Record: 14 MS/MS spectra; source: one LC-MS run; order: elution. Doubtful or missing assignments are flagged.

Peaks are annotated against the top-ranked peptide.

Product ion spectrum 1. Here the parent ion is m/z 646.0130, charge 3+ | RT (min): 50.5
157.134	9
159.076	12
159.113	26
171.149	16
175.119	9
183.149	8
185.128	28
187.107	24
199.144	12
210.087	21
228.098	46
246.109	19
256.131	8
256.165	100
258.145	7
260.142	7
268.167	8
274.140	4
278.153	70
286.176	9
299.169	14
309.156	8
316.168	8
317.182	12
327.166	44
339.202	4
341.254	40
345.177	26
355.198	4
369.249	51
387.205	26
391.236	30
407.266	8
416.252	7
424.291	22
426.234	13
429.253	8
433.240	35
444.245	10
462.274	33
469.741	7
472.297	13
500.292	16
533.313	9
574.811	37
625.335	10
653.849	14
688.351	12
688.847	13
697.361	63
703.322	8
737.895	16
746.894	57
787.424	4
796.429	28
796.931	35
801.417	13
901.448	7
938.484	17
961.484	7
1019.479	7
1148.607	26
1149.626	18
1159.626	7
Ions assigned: 433.240 is y4, 801.417 is y7, 938.484 is y8, 469.741 is y8(2+), 1148.607 is y10, 574.811 is y10(2+), 625.335 is y11(2+), 653.849 is y12(2+), 697.361 is y13(2+), 746.894 is y14(2+), 796.429 is y15(2+), 159.076 is b2, 246.109 is b3, 345.177 is b4, 444.245 is b5, 688.351 is y13-H2O(2+), 688.847 is y13-NH3(2+), 737.895 is y14-H2O(2+), 787.424 is y15-H2O(2+), 228.098 is b3-H2O, 327.166 is b4-H2O, 426.234 is b5-H2O, 317.182 is a4, 416.252 is a5, 159.113 is int SV-CO, 171.149 is int VV-CO, 187.107 is int SV, 199.144 is int VV, 256.131 is int GTP, 268.167 is int SVV-H2O, 274.140 is int SSV, 286.176 is int SVV, 796.931 is y15(2+) iso1
Proposed peptides:
1) ASSVVVSGTPIHRPN(deam)GQTK (90%)
Modified residues: deamidation on N15; Chemical formula: C82H138N26O28; Intensity explained: 53%; Backbone bonds with an ion: 11 of 18; Taxon: Ruegeria pomeroyi

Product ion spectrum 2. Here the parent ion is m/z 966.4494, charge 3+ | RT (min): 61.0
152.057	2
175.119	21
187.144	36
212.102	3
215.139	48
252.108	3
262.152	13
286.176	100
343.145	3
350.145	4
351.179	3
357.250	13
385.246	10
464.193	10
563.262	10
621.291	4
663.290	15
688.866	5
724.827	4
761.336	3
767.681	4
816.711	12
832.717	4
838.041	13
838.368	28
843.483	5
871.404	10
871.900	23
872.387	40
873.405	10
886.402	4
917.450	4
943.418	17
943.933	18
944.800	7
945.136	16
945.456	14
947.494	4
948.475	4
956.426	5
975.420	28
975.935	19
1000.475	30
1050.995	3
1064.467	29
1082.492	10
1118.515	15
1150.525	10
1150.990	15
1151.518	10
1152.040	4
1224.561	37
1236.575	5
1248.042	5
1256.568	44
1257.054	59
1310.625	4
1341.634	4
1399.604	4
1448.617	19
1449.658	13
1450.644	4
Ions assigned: 175.119 is y1, 262.152 is y2, 621.291 is y5, 1064.467 is y9, 761.336 is y13(2+), 975.420 is y17(2+), 1082.492 is y19(2+), 1150.990 is y20(2+), 1257.054 is y22(2+), 215.139 is b2, 286.176 is b3, 385.246 is b4, 948.475 is b9, 917.450 is b17(2+), 252.108 is y4-NH3(2+), 1000.475 is y9-CH4SO, 1248.042 is y22-H2O(2+), 187.144 is a2, 357.250 is a4, 350.145 is int PDH
Proposed peptides:
1) TIAVPDHN(deam)VPTTEGREDPAQM(ox)TEESR (65%)
2) TIAVPDHNVPTTEGREDPAQM(ox)TEESR selected as M+1 (25%)
Taxon: Ruegeria pomeroyi

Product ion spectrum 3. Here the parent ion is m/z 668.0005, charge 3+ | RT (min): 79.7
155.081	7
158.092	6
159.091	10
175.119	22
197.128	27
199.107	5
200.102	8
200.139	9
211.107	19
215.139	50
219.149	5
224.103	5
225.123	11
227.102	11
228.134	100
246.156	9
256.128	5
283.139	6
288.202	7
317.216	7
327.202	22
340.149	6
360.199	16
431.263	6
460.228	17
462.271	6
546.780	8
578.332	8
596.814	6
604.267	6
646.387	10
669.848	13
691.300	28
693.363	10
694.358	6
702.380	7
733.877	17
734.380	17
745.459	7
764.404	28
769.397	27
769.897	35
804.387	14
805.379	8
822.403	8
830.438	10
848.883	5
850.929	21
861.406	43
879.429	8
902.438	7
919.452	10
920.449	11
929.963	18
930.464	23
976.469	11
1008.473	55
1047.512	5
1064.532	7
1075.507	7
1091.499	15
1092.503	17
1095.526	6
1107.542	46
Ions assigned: 175.119 is y1, 288.202 is y2, 764.404 is y7, 879.429 is y8, 546.780 is y10(2+), 669.848 is y12(2+), 733.877 is y13(2+), 769.397 is y14(2+), 850.929 is y15(2+), 929.963 is y17(2+), 200.102 is b3, 158.092 is y1-NH3, 283.139 is b4-H2O, 848.883 is b17-NH3(2+), 734.380 is y13(2+) iso1, 769.897 is y14(2+) iso1, 930.464 is y17(2+) iso1
Proposed peptides:
1) AAGTYAQFVGRDGGYAQIR selected as M+1 (99%)
Modified residues: none; Chemical formula: C88H133N27O27; Intensity explained: 27%; Backbone bonds with an ion: 11 of 18; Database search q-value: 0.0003; Taxon: Ruegeria pomeroyi

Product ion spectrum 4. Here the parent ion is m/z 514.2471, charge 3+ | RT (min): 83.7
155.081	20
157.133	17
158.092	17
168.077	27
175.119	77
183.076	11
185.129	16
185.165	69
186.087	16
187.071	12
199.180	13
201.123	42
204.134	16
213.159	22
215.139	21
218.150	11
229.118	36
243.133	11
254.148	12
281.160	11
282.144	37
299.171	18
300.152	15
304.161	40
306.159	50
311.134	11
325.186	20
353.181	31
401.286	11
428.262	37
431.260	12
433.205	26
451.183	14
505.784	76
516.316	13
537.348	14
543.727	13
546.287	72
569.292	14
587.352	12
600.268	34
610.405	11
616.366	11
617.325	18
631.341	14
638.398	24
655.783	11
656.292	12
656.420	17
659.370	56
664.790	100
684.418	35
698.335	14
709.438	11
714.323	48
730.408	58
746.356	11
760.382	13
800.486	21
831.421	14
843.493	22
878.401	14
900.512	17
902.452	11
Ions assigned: 175.119 is y1, 306.159 is y2, 543.727 is y10(2+), 600.268 is y11(2+), 664.790 is y12(2+), 714.323 is y13(2+), 213.159 is b2, 158.092 is y1-NH3, 655.783 is y12-H2O(2+), 185.165 is a2, 300.152 is int LAD
Proposed peptides:
1) IVELADGVSEAEMR plus a sodium ion in place of a proton (+21.982 Da), site not determined (40%)

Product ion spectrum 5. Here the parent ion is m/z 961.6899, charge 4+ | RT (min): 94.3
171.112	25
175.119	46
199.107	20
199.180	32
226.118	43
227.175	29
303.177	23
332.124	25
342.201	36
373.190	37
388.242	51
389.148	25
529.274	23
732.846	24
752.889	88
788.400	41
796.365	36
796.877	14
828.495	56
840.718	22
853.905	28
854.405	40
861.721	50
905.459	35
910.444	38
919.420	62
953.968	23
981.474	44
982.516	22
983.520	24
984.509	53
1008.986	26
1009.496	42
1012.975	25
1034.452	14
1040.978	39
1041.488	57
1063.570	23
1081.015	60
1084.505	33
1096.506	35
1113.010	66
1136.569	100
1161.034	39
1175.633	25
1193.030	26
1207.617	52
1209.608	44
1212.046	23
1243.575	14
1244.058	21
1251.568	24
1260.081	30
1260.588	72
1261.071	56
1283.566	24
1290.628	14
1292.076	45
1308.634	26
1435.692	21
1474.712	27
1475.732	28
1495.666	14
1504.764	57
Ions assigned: 175.119 is y1, 388.242 is y3, 732.846 is y12(2+), 796.877 is y13(2+), 853.905 is y14(2+), 910.444 is y15(2+), 1040.978 is y18(2+), 1084.505 is y19(2+), 1113.010 is y20(2+), 1193.030 is y21(2+), 1292.076 is y23(2+), 861.721 is y23(3+), 227.175 is b2, 342.201 is b3, 982.516 is b10, 1260.588 is b12, 1008.986 is y18-CH4SO(2+), 1081.015 is y20-CH4SO(2+), 1260.081 is y23-CH4SO(2+), 1283.566 is y23-NH3(2+), 199.180 is a2, 854.405 is y14(2+) iso1, 983.520 is b10 iso1, 1009.496 is y18-CH4SO(2+) iso1, 1041.488 is y18(2+) iso1
Proposed peptides:
1) ILDPQGGTSLYDPTC(cam)GSGGM(ox)LNQGYEYALQHDGRR selected as M+1 (85%)
Modified residues: carbamidomethylation on C15 and oxidation on M20; Chemical formula: C162H248N48O57S2; Intensity explained: 41%; Backbone bonds with an ion: 14 of 34; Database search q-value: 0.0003; Taxon: Ruegeria pomeroyi

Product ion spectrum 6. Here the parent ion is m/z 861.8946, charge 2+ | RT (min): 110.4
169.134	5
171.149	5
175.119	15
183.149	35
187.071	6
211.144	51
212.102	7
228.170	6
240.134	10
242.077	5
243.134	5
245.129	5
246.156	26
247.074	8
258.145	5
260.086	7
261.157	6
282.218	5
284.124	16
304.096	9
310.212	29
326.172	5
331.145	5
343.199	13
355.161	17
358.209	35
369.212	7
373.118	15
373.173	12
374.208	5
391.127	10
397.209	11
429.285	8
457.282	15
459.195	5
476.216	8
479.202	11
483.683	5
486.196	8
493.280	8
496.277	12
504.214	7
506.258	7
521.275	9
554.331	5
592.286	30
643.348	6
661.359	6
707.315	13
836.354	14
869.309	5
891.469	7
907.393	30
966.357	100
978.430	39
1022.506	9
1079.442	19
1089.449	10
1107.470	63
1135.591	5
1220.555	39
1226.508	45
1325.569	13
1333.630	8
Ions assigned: 175.119 is y1, 246.156 is y2, 869.309 is y7, 966.357 is y8, 483.683 is y8(2+), 1079.442 is y9, 1226.508 is y10, 1325.569 is y11, 187.071 is b2, 284.124 is b3, 397.209 is b4, 496.277 is b5, 643.348 is b6, 369.212 is a4, 310.212 is int PLV, 457.282 is int PLVF
Proposed peptides:
1) GEPLVFLPGMC(cam)C(cam)DAR selected as M+1 (99%)
Modified residues: carbamidomethylation on C11 and carbamidomethylation on C12; Chemical formula: C73H116N20O22S3; Intensity explained: 34%; Backbone bonds with an ion: 9 of 14; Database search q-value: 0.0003; Taxon: Ruegeria pomeroyi

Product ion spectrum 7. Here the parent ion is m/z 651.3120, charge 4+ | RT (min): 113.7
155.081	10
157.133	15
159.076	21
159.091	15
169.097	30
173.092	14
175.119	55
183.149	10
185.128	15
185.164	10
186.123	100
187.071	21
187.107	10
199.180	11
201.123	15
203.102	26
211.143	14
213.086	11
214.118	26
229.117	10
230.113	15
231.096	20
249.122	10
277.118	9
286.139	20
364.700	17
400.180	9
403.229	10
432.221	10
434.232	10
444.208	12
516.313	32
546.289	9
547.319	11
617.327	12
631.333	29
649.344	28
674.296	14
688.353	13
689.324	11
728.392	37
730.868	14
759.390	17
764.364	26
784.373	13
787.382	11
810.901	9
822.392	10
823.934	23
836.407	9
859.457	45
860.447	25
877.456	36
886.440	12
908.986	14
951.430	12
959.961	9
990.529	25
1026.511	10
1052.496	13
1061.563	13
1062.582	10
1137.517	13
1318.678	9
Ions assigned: 175.119 is y1, 649.344 is y5, 764.364 is y6, 877.456 is y7, 990.529 is y8, 1061.563 is y9, 810.901 is y15(2+), 1052.496 is y19(2+), 214.118 is b2, 400.180 is b4, 631.333 is y5-H2O, 859.457 is y7-H2O, 186.123 is a2, 286.139 is int VDA
Proposed peptides:
1) NVDAVDAFQTSDAGQALLDSMQKR and a sodium ion in place of a proton (+21.982 Da), position not fixed by the fragments (40%)

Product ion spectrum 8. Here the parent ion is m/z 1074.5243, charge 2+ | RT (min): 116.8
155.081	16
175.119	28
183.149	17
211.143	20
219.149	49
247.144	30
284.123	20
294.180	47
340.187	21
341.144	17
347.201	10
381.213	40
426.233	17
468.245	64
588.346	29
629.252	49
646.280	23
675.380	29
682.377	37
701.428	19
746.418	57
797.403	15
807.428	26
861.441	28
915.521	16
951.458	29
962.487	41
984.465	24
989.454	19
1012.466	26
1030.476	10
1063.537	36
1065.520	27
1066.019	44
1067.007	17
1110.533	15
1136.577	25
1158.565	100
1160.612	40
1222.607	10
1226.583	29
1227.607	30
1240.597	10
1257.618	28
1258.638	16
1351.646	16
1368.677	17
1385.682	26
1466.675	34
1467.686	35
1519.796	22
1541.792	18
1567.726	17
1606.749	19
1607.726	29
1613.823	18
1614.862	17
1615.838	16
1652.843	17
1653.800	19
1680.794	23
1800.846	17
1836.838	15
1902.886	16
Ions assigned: 294.180 is y2, 381.213 is y3, 468.245 is y4, 682.377 is y6, 797.403 is y7, 1136.577 is y10, 1519.796 is y14, 1800.846 is y17, 951.458 is y18(2+), 247.144 is b2, 629.252 is b6, 1012.466 is b10, 1222.607 is b12, 1351.646 is b13, 1466.675 is b14, 1567.726 is b15, 1680.794 is b16, 219.149 is a2, 1065.520 is prec-H2O(2+), 1066.019 is prec-NH3(2+), 340.187 is int PLE, 1467.686 is b14 iso1
Proposed peptides:
1) VFTGSDGVQVPLEDTISSFK with a sodium ion in place of a proton (+21.982 Da) (unlocalised) (90%)
Taxon: Ruegeria pomeroyi

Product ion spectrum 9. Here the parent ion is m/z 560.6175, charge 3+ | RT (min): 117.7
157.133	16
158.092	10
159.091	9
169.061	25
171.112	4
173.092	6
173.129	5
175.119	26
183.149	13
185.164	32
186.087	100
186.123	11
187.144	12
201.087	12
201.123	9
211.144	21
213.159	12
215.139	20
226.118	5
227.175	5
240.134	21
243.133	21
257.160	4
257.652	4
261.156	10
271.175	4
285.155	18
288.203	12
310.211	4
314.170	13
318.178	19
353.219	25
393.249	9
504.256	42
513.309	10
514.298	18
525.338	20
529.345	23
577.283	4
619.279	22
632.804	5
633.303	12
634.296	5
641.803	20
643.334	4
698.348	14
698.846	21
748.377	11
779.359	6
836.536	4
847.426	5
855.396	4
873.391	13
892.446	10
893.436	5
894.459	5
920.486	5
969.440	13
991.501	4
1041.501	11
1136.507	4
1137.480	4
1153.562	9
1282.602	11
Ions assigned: 261.156 is y2, 318.178 is y3, 504.256 is y4, 855.396 is y7, 969.440 is y8, 1153.562 is y10, 577.283 is y10(2+), 1282.602 is y11, 641.803 is y11(2+), 698.348 is y12(2+), 186.087 is b2, 285.155 is b3, 632.804 is y11-H2O(2+), 169.061 is b2-NH3, 158.092 is a2, 257.160 is a3, 314.170 is int IEA, 159.091 is imm. W, 698.846 is y12(2+) iso1
Proposed peptides:
1) ANVIEALNTIDWGNK, carrying a sodium ion in place of a proton (+21.982 Da) at an undetermined site (90%)
Taxon: Ruegeria pomeroyi

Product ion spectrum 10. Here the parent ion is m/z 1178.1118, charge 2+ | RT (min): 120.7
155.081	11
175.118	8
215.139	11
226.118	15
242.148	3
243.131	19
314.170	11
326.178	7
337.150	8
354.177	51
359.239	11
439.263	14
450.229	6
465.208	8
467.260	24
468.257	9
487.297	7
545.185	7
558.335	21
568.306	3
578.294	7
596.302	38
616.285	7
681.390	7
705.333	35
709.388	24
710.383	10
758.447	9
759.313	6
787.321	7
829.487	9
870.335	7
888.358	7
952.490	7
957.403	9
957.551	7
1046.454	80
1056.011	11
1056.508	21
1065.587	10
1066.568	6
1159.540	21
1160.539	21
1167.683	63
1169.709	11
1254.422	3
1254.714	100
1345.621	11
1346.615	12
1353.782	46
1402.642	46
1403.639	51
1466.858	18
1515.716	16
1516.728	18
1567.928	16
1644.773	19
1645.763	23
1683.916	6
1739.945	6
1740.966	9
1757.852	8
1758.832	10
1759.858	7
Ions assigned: 175.118 is y1, 359.239 is y3, 487.297 is y4, 558.335 is y5, 758.447 is y7, 829.487 is y8, 957.551 is y9, 1167.683 is y11, 1254.714 is y12, 1353.782 is y13, 1466.858 is y14, 1567.928 is y15, 1739.945 is y17, 243.131 is b2, 314.170 is b3, 888.358 is b9, 215.139 is a2
Proposed peptides:
1) IEAADDGDTLVSPLQATVAQAIR selected as M+1 (99%)
Modified residues: none; Chemical formula: C100H168N28O37; Intensity explained: 33%; Backbone bonds with an ion: 15 of 22; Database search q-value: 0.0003; Taxon: Ruegeria pomeroyi

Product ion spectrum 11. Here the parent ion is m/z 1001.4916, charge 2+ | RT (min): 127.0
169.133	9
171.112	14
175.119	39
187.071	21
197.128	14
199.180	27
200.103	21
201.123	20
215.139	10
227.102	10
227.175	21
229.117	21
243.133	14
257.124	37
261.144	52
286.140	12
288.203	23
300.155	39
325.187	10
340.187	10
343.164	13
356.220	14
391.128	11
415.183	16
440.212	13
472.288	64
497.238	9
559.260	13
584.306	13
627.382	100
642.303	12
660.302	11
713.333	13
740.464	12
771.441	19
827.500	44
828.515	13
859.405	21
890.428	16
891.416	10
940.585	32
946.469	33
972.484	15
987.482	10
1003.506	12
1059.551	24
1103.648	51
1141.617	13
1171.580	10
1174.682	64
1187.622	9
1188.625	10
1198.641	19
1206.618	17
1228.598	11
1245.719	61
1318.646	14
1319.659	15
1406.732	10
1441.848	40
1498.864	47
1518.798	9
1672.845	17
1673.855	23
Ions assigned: 261.144 is y2, 559.260 is b6, 660.302 is b7, 859.405 is b9, 972.484 is b10, 1171.580 is b13, 1228.598 is b14, 243.133 is y2-H2O, 642.303 is b7-H2O, 713.333 is b8-H2O
Proposed peptides:
1) AALDGMTAQLGAAGVDLGELE (90%)
Modified residues: none; Chemical formula: C84H140N22O32S; Intensity explained: 12%; Backbone bonds with an ion: 7 of 20; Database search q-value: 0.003; Taxon: Ruegeria pomeroyi

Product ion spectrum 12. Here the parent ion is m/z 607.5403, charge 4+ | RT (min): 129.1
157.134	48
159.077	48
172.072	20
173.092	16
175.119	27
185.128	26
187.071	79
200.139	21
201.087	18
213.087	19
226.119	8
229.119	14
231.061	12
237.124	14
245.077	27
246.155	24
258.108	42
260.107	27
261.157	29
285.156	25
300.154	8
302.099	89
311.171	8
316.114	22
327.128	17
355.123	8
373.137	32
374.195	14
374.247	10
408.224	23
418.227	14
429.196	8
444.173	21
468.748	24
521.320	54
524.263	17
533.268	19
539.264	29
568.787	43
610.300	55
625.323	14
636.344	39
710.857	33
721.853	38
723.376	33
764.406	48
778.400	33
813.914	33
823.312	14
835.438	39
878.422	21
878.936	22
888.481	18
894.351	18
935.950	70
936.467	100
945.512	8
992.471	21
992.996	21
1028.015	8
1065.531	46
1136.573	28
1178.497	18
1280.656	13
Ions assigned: 175.119 is y1, 246.155 is y2, 374.247 is y3, 521.320 is y4, 636.344 is y5, 764.406 is y6, 835.438 is y7, 418.227 is y7(2+), 468.748 is y8(2+), 1065.531 is y9, 533.268 is y9(2+), 1136.573 is y10, 568.787 is y10(2+), 625.323 is y11(2+), 710.857 is y13(2+), 878.422 is y16(2+), 935.950 is y17(2+), 992.471 is y18(2+), 1028.015 is y19(2+), 187.071 is b2, 302.099 is b3, 373.137 is b4, 444.173 is b5, 823.312 is b8, 894.351 is b9, 1178.497 is b12, 374.195 is y6-NH3(2+), 524.263 is y9-H2O(2+), 355.123 is b4-H2O, 159.077 is a2, 157.134 is int AI-CO, 172.072 is int GN, 173.092 is int TA, 185.128 is int AI, 200.139 is int KA, 201.087 is int AE, 229.119 is int ID, 231.061 is int DD, 258.108 is int DAA, 285.156 is int LGN, 300.154 is int AID
Proposed peptides:
1) ADDAAIDEALGNLAETAQDFKAR plus a sodium ion in place of a proton (+21.982 Da), site not determined (90%)
Taxon: Ruegeria pomeroyi

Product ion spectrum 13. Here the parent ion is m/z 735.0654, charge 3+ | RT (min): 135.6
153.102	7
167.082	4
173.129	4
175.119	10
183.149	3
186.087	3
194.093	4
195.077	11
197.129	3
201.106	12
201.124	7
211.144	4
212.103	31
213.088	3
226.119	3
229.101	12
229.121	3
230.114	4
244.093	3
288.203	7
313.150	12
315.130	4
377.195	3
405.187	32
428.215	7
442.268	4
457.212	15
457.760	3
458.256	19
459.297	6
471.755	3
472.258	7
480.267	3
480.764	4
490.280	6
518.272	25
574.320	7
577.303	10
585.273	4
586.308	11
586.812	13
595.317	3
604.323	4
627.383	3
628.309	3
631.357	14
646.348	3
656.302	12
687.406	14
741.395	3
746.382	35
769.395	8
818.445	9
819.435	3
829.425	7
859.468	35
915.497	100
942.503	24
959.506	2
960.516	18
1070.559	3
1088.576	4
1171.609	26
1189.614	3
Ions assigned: 459.297 is y4, 574.320 is y5, 687.406 is y6, 818.445 is y7, 915.497 is y8, 458.256 is y8(2+), 405.187 is b4, 518.272 is b5, 631.357 is b6, 746.382 is b7, 859.468 is b8, 960.516 is b9, 480.764 is b9(2+), 1088.576 is b10, 1189.614 is b11, 595.317 is b11(2+), 442.268 is y4-NH3, 194.093 is b4-H2O(2+), 942.503 is b9-H2O, 471.755 is b9-H2O(2+), 1070.559 is b10-H2O, 1171.609 is b11-H2O, 586.308 is b11-H2O(2+), 377.195 is a4, 490.280 is a5, 173.129 is int TV-CO, 197.129 is int VP, 201.106 is int PM-CO, 201.124 is int TV, 212.103 is int TQ-H2O, 229.101 is int PM, 229.121 is int LD, 230.114 is int TQ, 244.093 is int DQ, 315.130 is int DQA, 428.215 is int LDQA, 457.212 is int PMLD, 585.273 is int PMLDQ, 586.812 is b11-H2O(2+) iso1
Proposed peptides:
1) N(-nh3)GIHILDLTQTVPMLDQALK (70%)

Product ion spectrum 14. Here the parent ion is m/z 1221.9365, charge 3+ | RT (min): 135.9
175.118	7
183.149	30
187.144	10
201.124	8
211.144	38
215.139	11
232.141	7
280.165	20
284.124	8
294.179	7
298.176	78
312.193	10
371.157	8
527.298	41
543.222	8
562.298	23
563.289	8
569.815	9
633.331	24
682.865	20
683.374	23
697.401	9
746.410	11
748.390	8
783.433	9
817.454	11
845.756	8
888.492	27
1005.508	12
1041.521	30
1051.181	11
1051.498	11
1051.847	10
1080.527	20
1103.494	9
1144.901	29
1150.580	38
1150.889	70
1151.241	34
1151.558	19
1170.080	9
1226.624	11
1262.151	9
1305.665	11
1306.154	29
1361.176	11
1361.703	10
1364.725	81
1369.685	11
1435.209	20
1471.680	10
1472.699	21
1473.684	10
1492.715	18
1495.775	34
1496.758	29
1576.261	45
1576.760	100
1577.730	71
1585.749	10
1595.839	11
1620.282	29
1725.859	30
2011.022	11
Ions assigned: 175.118 is y1, 232.141 is y2, 562.298 is y6, 633.331 is y7, 746.410 is y8, 817.454 is y9, 888.492 is y10, 569.815 is y12(2+), 1364.725 is y14, 682.865 is y14(2+), 1495.775 is y15, 748.390 is y15(2+), 1005.508 is y21(2+), 1170.080 is y24(2+), 1226.624 is y25(2+), 1262.151 is y26(2+), 1305.665 is y27(2+), 1369.685 is y28(2+), 1435.209 is y29(2+), 1492.715 is y30(2+), 1576.760 is y32(2+), 1620.282 is y33(2+), 215.139 is b2, 312.193 is b3, 1361.176 is y28-NH3(2+), 294.179 is b3-H2O, 187.144 is a2, 280.165 is int PLS-H2O, 284.124 is int PAD, 298.176 is int PLS, 371.157 is int SPAD, 543.222 is int PADMQ
Proposed peptides:
1) LTPLSPADMQSALEQ(deam)AGAGTEVMPEHLAALASGSVGR (55%)

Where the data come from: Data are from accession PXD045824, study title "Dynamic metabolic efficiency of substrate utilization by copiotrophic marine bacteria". Species listed for the study: Alteromonas macleodii and Ruegeria pomeroyi DSS-3. Protein extracts, tryptic digest; trap and C18 Reprosil-Gold nanoLC column, 190 min formic acid/acetonitrile gradient; Orbitrap Fusion, orbitrap MS1 at 240000 resolution, data-dependent ion-trap MS/MS, label-free. Recorded for this sample: strain: DSS-3; material: cells; medium: acetate. Protease for the digest: trypsin. Acquisition was done on Orbitrap Fusion.